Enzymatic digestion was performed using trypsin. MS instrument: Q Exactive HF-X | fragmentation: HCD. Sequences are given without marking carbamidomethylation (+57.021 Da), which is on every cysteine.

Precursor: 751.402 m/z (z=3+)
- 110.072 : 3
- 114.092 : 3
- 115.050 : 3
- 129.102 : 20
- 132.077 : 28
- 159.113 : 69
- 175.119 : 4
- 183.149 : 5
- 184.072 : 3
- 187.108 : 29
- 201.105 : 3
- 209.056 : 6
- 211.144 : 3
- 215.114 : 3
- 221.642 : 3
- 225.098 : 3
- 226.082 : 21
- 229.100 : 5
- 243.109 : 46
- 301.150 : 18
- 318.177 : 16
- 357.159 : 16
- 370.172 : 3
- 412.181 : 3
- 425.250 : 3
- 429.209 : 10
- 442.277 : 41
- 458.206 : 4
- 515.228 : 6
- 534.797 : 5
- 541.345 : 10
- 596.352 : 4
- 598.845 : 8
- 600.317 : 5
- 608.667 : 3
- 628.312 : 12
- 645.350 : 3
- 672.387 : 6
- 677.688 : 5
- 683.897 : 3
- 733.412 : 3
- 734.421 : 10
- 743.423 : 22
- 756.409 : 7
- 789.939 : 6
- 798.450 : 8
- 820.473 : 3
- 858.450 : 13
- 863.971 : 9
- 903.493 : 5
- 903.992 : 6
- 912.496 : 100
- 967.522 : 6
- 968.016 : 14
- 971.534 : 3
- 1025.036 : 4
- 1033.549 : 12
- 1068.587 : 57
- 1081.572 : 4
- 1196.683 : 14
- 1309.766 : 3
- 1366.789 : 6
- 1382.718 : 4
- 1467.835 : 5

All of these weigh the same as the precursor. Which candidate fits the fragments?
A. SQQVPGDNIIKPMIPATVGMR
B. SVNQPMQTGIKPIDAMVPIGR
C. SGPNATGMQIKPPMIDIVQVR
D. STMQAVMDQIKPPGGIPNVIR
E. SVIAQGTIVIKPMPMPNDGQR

Which one? B, SVNQPMQTGIKPIDAMVPIGR. Matched b and y ions per candidate: 1 for A, 24 for B, 1 for C, 1 for D and 3 for E.

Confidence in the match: high
Ion assignments: 159.113 -> a2; 175.119 -> y1; 183.149 -> int(PI-28); 187.108 -> b2; 201.105 -> int(PM-28); 211.144 -> int(PI); 215.114 -> y2-17; 221.642 -> y4(2+); 229.100 -> int(PM); 243.109 -> int(NQ); 301.150 -> b3; 357.159 -> int(QPM); 412.181 -> b4-17; 425.250 -> y4-17; 429.209 -> b4; 442.277 -> y4; 458.206 -> int(PMQT); 515.228 -> int(PMQTG); 534.797 -> y10(2+); 541.345 -> y5; 598.845 -> y11(2+); 628.312 -> int(PMQTGI); 672.387 -> y6; 683.897 -> y13(2+); 734.421 -> y14(2+); 743.423 -> y7; 789.939 -> y15-17(2+); 798.450 -> y15(2+); 858.450 -> y8; 863.971 -> y16(2+); 903.493 -> y17-18(2+); 903.992 -> y17-17(2+); 912.496 -> y17(2+); 967.522 -> y18-18(2+); 968.016 -> y18-17(2+); 971.534 -> y9; 1025.036 -> y19-17(2+); 1033.549 -> y19(2+); 1068.587 -> y10; 1196.683 -> y11; 1309.766 -> y12; 1366.789 -> y13; 1467.835 -> y14